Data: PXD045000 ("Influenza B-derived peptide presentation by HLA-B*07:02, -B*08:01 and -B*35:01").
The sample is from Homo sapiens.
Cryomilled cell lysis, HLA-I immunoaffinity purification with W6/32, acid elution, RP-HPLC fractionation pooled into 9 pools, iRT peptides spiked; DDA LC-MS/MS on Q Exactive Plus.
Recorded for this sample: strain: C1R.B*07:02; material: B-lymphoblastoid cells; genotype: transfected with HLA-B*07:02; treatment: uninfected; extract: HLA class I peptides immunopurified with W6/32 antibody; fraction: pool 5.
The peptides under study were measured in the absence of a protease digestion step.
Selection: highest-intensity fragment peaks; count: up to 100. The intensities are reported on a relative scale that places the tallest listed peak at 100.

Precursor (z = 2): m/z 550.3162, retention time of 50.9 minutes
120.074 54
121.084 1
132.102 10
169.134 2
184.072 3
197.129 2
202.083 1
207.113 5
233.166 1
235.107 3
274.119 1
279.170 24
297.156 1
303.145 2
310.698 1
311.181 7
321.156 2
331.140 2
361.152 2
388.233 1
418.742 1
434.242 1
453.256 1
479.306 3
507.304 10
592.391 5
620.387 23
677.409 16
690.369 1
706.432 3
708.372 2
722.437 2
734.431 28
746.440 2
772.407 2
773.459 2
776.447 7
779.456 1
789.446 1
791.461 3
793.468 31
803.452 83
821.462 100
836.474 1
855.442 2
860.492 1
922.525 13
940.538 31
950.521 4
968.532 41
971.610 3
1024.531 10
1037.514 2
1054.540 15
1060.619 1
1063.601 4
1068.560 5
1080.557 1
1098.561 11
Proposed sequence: GPRPVLGGSFL, probability 99%
Modifications: none
Elemental formula: C51H82N14O13
Share of listed intensity explained: 73%
Source protein: F-box only protein 10 (FBXO10, Q9UK96)
Position in protein: 380-390
Species: Homo sapiens
Order not shown by the fragments: G1-R3, P4-V5
Fragment assignments: 132.102 is y1; 169.134 is int PV-CO; 184.072 is int GGS-H2O; 197.129 is int PV; 202.083 is int GGS; 207.113 is int SF-CO; 235.107 is int SF; 279.170 is y2; 310.698 is b6^2; 311.181 is b3; 479.306 is a5; 507.304 is b5; 592.391 is a6; 620.387 is b6; 677.409 is b7; 706.432 is a8; 734.431 is b8; 789.446 is y8; 793.468 is a9; 803.452 is b9-H2O; 821.462 is b9; 940.538 is a10; 950.521 is b10-H2O; 968.532 is b10